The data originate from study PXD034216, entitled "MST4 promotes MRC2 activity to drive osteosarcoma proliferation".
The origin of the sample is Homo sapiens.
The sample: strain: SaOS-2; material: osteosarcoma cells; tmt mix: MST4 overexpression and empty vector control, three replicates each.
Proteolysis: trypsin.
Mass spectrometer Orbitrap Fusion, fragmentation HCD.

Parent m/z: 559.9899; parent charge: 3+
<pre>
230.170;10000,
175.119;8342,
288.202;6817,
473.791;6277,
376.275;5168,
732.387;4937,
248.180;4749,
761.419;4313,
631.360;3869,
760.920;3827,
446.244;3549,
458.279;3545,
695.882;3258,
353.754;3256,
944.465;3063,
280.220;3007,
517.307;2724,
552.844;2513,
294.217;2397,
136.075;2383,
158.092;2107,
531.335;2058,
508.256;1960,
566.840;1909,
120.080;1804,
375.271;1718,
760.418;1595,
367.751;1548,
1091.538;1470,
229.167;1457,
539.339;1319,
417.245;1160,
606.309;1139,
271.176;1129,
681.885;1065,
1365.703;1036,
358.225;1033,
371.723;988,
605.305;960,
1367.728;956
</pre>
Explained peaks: y1+ +R at 175.119 | y2+ +L at 288.202 | y3+ +E at 417.245 | y6+ +SVE at 732.387 | y8+ +PD at 944.465 | y9+ +F at 1091.538 | b1++ +[+229.1629]-K[+229.1629] at 294.217 | b2++ +F at 367.751 | b4++ +PD at 473.791 | b5++ +S at 517.307 | b6++ +V at 566.840 | b7++ +E at 631.360 | b8++ +E at 695.882 | y1-NH3+ at 158.092 | y2-NH3+ at 271.176 | immonium F at 120.080 | intact tag at 230.170
Sequence: [+229.1629]-K[+229.1629]FPDSVEELR - 0.99
Elemental formula: C70[13C]8H126N16[15N]2O22 | Theoretical neutral mass: 1676.9503 Da | Precursor error: -1.5 ppm | Matched intensity: 54% | Taxon: Homo sapiens | Measured neutral mass: 1676.948 Da | Cleavage: one end was not made by the enzyme | Residues the ladder does not order: P3-D4